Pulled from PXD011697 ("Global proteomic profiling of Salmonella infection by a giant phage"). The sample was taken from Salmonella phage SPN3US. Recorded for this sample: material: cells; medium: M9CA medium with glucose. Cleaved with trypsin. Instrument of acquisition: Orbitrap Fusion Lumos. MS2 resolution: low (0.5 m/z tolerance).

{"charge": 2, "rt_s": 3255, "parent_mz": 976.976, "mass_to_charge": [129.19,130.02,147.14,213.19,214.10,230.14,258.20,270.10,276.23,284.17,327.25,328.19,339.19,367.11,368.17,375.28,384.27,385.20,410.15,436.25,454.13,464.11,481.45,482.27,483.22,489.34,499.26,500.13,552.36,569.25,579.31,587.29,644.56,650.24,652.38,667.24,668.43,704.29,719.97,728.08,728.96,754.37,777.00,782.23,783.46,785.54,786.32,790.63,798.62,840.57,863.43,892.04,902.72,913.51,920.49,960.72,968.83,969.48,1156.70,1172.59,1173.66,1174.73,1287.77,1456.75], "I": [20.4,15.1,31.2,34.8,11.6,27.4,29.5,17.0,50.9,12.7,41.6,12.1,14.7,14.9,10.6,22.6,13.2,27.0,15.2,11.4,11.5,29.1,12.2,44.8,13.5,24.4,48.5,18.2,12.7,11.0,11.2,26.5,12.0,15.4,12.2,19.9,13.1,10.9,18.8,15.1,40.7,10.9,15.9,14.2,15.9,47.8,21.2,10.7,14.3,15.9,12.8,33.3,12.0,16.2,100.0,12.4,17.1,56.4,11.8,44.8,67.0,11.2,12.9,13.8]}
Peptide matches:
  DGPDNPANGPRPLYNVEK 0.99
Modifications: none | Calculated monoisotopic mass: 1951.9388 Da | Cleavages seen: 10 of 17 | Observed mass: 1951.937 Da | Residues the ladder does not order: D1-P3, P6-A7, G9-L13
Annotated peaks: y1-H2O at 129.19; y1 at 147.14; y2-H2O at 258.20; b3 at 270.10; y2 at 276.23; b4-H2O at 367.11; y3 at 375.28; b4 at 385.20; b5-NH3 at 482.27; b5-NH3 isotope at 483.22; y4 at 489.34; b5 at 499.26; b5 isotope at 500.13; b6-NH3 at 579.31; b7-NH3 at 650.24; y5 at 652.38; b7 at 667.24; y13++ at 728.08; y10 at 1172.59